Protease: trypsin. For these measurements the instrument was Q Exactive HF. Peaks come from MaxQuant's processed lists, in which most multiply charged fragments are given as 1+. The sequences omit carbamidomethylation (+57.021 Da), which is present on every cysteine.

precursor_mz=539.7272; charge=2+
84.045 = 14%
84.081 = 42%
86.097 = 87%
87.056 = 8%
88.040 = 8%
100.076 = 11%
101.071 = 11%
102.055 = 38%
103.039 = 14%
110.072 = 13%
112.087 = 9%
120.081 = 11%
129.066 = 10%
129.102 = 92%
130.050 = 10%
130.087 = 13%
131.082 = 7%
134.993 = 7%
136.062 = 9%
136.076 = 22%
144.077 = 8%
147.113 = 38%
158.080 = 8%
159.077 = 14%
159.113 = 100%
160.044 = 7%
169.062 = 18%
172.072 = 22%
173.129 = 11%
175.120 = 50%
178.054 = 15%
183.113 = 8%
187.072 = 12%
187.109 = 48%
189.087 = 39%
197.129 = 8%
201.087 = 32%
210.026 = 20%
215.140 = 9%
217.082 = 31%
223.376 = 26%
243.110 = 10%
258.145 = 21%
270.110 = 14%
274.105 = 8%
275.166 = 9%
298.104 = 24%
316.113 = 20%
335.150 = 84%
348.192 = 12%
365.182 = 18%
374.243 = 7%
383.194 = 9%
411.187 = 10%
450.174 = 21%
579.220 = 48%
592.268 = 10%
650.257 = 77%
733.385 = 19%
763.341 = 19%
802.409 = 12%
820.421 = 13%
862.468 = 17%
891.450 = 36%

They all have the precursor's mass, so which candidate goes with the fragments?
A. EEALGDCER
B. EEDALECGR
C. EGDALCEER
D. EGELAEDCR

EGELAEDCR, labeled D. Looking at matched b and y ions, we get 2 for A, 1 for B, 2 for C and 8 for D.

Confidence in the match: 0.99
Assignments:
  175.120 y_1 +R
  335.150 y_2 +C
  450.174 y_3 +D
  579.220 y_4 +E
  650.257 y_5 +A
  763.341 y_6 +L
  187.072 b_2 +EG
  316.113 b_3 +E
  169.062 b_2-H2O
  298.104 b_3-H2O
  411.187 b_4-H2O
  102.055 a_1
  159.077 a_2
  84.045 imm E-H2O
  86.097 imm L/I
  88.040 imm D
  112.087 imm R-NH3